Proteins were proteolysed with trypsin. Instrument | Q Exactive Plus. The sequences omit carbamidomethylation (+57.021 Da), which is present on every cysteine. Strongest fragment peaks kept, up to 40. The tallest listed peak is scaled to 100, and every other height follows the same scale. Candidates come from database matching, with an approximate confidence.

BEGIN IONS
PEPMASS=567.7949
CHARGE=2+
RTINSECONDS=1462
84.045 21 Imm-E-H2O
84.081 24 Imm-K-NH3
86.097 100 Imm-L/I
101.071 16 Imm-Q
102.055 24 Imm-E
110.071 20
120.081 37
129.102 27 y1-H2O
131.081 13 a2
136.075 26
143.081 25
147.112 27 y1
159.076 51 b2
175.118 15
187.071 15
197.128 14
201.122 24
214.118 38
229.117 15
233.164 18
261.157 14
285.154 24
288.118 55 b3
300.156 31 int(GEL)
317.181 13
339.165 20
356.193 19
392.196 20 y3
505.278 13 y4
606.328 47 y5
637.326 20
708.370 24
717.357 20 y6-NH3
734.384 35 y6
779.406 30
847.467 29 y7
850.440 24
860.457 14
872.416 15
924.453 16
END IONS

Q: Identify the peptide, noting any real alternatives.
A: TGELQTLNMK
How sure: 0.99

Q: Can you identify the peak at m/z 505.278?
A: At m/z 505.278 the ion is y4, which denotes the last 4 residues (LNMK), charge 1+.

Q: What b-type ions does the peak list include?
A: b2 and b3.

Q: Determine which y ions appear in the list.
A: y1, y3, y4, y5, y6 and y7.

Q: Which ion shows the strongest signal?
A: That's Imm-L/I at m/z 86.097, in other words the immonium ion of leucine or isoleucine.